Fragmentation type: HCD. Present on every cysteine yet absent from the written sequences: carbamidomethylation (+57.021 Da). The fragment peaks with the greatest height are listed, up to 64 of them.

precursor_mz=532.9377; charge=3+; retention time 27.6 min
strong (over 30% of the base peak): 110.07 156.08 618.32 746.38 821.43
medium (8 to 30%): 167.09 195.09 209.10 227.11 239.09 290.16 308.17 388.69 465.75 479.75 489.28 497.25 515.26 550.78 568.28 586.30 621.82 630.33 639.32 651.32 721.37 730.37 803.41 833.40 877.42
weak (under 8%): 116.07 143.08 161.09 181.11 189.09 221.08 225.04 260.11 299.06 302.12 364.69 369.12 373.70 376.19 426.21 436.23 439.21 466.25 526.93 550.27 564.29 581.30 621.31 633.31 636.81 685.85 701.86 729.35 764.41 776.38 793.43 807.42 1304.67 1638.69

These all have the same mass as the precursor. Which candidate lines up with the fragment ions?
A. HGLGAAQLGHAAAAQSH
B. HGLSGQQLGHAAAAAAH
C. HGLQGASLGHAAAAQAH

HGLQGASLGHAAAAQAH, labeled C. The number of matched b and y ions is 8 for A, 11 for B and 26 for C.

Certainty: 0.99
Ion assignments: 156.08 [y1], 227.11 [y2], 426.21 [y4], 497.25 [y5], 568.28 [y6], 639.32 [y7], 776.38 [y8], 388.69 [y8(2+)], 833.40 [y9], 581.30 [y13(2+)], 701.86 [y15(2+)], 730.37 [y16(2+)], 195.09 [b2], 308.17 [b3], 436.23 [b4], 564.29 [b6], 651.32 [b7], 764.41 [b8], 821.43 [b9], 479.75 [b10(2+)], 515.26 [b11(2+)], 550.78 [b12(2+)], 586.30 [b13(2+)], 621.82 [b14(2+)], 685.85 [b15(2+)], 721.37 [b16(2+)], 209.10 [y2-H2O], 636.81 [y14-NH3(2+)], 290.16 [b3-H2O], 633.31 [b7-H2O], 373.70 [b8-H2O(2+)], 803.41 [b9-H2O], 167.09 [a2], 526.93 [prec-H2O(3+)], 143.08 [internal-AA], 110.07 [Imm-H]